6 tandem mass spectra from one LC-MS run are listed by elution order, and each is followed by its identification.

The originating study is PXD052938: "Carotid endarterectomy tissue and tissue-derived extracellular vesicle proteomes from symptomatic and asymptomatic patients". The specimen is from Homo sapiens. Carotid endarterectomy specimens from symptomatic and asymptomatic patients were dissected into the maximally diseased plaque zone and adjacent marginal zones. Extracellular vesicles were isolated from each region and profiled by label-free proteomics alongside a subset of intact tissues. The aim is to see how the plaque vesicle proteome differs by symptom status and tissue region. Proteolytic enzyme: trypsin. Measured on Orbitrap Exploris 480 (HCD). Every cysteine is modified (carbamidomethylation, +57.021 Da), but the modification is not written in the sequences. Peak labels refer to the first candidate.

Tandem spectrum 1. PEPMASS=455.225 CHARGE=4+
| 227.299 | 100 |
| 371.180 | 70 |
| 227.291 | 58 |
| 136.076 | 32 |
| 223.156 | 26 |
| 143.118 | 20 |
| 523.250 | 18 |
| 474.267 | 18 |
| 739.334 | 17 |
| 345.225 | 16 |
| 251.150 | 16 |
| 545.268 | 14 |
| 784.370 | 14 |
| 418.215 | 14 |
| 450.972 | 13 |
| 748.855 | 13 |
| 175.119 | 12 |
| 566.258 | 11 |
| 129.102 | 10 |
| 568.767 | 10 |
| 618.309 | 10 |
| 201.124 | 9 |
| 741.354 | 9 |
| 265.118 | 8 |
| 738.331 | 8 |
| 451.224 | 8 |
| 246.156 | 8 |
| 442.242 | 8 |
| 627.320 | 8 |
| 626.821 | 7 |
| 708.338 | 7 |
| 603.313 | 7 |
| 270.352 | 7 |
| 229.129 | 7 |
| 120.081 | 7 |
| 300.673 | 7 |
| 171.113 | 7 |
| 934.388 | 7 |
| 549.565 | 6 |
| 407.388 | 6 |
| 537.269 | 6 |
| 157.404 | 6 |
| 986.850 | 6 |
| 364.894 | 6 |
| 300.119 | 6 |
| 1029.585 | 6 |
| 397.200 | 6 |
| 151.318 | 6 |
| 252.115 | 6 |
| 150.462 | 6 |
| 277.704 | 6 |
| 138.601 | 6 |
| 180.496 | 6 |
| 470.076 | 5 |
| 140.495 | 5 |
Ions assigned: {"y1 +R": 175.12, "y2 +A": 246.16, "y3 +V": 345.23, "y4 +E": 474.27, "y5 +E": 603.31, "y10++": 626.82, "y10+++": 418.22, "y12++ +ED": 748.86, "y13++ +A": 784.37, "y13+++": 523.25, "b2 +HI": 251.15, "b5 +AED": 566.26, "y2-NH3": 229.13, "y10-NH3++": 618.31, "a2": 223.16, "parent-NH3++++": 450.97, "immonium Y": 136.08, "parent-NH3++++ iso1": 451.22, "y10++ iso1": 627.32}
Proposed sequence: HIAEDSDRKYEEVAR - 99%
Modifications: none; Molecular formula: C76H120N24O28; Calculated mass: 1816.8704 Da; Matched intensity: 35%; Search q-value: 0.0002; Stretches of unproven order: H1-I2, E4-D5, S6-Y10

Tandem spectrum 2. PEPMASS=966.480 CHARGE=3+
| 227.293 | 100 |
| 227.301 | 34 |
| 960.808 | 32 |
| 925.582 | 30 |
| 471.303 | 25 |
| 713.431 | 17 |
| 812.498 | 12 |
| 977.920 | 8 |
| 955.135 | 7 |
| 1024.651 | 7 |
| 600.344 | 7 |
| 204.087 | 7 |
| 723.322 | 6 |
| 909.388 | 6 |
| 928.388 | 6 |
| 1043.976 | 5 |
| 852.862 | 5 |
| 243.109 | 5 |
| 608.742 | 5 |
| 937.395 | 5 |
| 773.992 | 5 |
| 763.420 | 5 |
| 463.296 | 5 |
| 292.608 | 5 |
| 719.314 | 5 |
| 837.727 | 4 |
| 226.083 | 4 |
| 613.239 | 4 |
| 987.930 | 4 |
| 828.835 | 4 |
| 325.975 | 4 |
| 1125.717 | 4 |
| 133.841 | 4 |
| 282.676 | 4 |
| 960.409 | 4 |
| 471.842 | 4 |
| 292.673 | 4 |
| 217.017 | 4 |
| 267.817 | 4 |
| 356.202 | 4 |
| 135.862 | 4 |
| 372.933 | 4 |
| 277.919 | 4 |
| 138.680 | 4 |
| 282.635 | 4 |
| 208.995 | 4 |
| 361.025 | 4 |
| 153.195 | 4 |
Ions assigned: {"y4": 471.30, "y5 +E": 600.34, "y6 +L": 713.43, "y7 +V": 812.50, "y8 +L": 925.58, "y8++": 463.30, "y9 +V": 1024.65, "y14++": 763.42, "b2 +QN": 243.11, "b17++": 937.40, "b2-NH3": 226.08, "b17-H2O++": 928.39, "b18-H2O++": 977.92, "parent-NH3+++": 960.81}
Proposed sequence: QNPSTREAEEETTNDNGVLVLEPARK - 90%
Modifications: none; Molecular formula: C119H197N37O47; Calculated mass: 2896.4163 Da; Matched intensity: 38%; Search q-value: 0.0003; Stretches of unproven order: Q1-N2, P3-T12, T13-G17, P23-K26

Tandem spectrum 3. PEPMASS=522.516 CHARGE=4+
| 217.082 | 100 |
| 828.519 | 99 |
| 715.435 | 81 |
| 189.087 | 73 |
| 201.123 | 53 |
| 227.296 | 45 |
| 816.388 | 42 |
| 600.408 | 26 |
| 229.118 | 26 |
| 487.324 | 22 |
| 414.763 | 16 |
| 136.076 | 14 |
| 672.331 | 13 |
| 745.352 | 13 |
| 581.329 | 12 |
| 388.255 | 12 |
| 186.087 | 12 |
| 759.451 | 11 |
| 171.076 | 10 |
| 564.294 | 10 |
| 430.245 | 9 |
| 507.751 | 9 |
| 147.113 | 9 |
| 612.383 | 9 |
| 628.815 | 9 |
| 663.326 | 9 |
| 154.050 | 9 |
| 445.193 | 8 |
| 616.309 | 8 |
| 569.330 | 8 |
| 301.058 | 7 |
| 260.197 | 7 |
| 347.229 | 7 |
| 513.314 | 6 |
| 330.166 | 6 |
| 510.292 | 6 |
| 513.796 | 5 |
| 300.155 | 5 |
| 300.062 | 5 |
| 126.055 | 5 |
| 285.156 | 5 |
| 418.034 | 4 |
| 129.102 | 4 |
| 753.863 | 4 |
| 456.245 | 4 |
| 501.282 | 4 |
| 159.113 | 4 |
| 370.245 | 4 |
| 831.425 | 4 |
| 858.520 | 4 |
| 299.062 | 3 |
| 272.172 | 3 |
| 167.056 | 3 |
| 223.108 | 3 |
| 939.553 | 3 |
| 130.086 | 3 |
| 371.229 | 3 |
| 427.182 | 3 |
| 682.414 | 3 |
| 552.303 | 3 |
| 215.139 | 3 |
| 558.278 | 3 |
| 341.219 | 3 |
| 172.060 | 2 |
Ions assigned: {"y1 +K": 147.11, "y2 +L": 260.20, "y3 +S": 347.23, "y4 +Y": 510.29, "y5 +A": 581.33, "y7 +SY": 831.43, "b8++": 507.75, "b9++ +L": 564.29, "b10++ +E": 628.82, "b11++ +S": 672.33, "b12++ +Y": 753.86, "y1-H2O": 129.10, "y1-NH3": 130.09, "b11-H2O++": 663.33, "b12-NH3++": 745.35, "immonium Y": 136.08}
Proposed sequence: ERIDTRNELESYAYSLK - 90%
Modifications: none; Molecular formula: C90H143N25O32; Calculated mass: 2086.0331 Da; Matched intensity: 14%; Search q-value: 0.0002; Stretches of unproven order: E1-E8
Apparently also in the isolation window: SEIDLVQIK/2 at m/z 522.80, with b2 217.08, b3 330.17, y3 388.26, b4 445.19, y4 487.32, b5 558.28, y5 600.41, y6 715.44, y7 828.52

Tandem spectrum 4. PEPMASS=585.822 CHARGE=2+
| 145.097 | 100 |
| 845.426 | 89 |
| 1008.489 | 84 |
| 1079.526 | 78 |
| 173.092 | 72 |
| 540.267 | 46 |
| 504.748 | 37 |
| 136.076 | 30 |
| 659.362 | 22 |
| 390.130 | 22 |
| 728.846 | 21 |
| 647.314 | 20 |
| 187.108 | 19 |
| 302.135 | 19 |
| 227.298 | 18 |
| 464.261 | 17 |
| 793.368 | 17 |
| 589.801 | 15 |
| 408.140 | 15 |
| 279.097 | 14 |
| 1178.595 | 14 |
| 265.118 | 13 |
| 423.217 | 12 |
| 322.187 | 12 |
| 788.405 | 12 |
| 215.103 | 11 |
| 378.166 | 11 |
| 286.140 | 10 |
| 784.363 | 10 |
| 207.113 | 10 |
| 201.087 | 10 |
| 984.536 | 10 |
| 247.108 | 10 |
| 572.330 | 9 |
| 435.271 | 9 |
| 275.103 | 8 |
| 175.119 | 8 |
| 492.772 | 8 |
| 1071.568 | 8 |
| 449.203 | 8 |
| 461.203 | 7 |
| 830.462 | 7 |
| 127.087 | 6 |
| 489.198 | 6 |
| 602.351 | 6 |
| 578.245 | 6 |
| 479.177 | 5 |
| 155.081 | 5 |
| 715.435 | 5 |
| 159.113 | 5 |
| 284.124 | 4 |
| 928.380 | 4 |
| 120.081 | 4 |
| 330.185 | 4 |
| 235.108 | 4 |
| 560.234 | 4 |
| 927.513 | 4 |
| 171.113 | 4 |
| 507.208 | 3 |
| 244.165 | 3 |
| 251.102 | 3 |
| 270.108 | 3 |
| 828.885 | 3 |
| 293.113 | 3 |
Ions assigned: {"y5": 602.35, "y6 +L": 715.44, "y7 +D": 830.46, "y8 +P": 927.51, "y8++": 464.26, "y9 +G": 984.54, "y9++": 492.77, "y10 +S": 1071.57, "b2 +VS": 187.11, "a2": 159.11}
Proposed sequence: VSGPDLDLNLK - 90%
Modifications: none; Molecular formula: C51H87N13O18; Calculated mass: 1169.6292 Da; Matched intensity: 8%; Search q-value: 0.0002; Stretches of unproven order: D7-K11
Apparently also in the isolation window: TAEYDVAYGESHLFR/3 at m/z 586.61, with b2 173.09, y1 175.12, b3 302.14, y2 322.19, y3 435.27, y4 572.33, y5 659.36, y6 788.41, y7 845.43, y8 1008.49, y9 1079.53, y10 1178.60

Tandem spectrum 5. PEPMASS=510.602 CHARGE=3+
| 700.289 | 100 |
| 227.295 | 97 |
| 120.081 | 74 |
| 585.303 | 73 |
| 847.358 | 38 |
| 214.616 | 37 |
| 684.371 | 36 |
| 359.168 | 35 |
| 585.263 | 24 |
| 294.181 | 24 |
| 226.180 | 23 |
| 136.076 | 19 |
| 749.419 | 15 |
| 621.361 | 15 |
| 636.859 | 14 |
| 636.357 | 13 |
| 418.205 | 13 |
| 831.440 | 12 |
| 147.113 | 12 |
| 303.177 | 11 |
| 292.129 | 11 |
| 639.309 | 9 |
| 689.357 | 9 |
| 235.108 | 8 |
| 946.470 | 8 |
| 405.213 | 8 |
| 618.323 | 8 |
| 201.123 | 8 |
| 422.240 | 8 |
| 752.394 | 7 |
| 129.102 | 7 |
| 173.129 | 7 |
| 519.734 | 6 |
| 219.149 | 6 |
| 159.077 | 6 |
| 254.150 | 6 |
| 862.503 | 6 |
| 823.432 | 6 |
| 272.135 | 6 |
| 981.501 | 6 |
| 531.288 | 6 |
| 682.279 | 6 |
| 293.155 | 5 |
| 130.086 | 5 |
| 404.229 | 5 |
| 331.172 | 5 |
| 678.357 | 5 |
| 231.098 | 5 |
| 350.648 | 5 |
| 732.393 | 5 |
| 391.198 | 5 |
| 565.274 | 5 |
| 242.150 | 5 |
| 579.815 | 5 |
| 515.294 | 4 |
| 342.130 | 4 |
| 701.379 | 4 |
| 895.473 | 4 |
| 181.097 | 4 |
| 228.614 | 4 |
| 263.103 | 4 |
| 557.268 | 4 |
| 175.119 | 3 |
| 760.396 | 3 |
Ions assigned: {"y1 +R": 175.12, "y3 +GA": 303.18, "y4 +D": 418.21, "y5 +L": 531.29, "y6 +S": 618.32, "y7 +A": 689.36, "y8 +A": 760.40, "y10++ +RL": 515.29, "y11++ +E": 579.82, "y12++ +L": 636.36, "b5-H2O": 639.31, "b6-H2O": 752.39, "b7-H2O": 823.43, "b9-H2O": 981.50, "a2": 231.10, "y12++ iso1": 636.86}
Proposed sequence: EELERLAASLDGAR - 90%
Modifications: none; Molecular formula: C63H108N20O24; Calculated mass: 1528.7845 Da; Matched intensity: 13%; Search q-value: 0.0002; Stretches of unproven order: R5-L6, G12-A13

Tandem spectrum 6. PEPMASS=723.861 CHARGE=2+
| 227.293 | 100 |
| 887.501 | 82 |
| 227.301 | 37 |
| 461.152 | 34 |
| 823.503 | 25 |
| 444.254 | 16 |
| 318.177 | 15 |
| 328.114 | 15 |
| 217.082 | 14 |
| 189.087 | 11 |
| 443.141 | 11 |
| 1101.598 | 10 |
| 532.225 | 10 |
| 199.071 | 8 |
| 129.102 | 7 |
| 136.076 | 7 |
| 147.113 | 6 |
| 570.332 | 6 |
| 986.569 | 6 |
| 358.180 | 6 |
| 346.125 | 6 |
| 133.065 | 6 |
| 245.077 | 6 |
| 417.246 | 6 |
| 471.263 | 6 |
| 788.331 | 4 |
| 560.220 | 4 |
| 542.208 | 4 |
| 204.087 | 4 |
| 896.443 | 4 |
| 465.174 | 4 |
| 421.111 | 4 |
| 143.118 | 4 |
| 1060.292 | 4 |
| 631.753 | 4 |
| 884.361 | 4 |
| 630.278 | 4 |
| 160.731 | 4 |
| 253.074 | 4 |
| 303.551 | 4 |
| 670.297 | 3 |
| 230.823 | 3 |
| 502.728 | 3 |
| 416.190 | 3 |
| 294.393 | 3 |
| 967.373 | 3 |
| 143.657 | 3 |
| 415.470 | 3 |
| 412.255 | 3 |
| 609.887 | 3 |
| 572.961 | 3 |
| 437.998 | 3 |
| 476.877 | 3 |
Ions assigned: {"y1 +K": 147.11, "y3 +GN": 318.18, "y4 +V": 417.25, "y8": 887.50, "y8++": 444.25, "y9 +V": 986.57, "y10 +D": 1101.60, "b2 +DT": 217.08, "b3 +E": 346.13, "b4 +D": 461.15, "b5 +V": 560.22, "y1-H2O": 129.10, "y8-CH4SO": 823.50, "y8-CH4SO++": 412.26, "b2-H2O": 199.07, "b3-H2O": 328.11, "b4-H2O": 443.14, "b5-H2O": 542.21, "a2": 189.09, "a5": 532.23, "int. ED": 245.08, "int. PM(+15.99)I": 358.18, "int. PM(+15.99)IL": 471.26, "int. PM(+15.99)ILV": 570.33}
Proposed sequence: DTEDVPM(+15.99)ILVGNK - 99%
Modifications: oxidation on M7; Molecular formula: C61H103N15O23S; Calculated mass: 1445.7072 Da; Matched intensity: 57%; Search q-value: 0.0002; Stretches of unproven order: D1-T2, P6-L9, G11-N12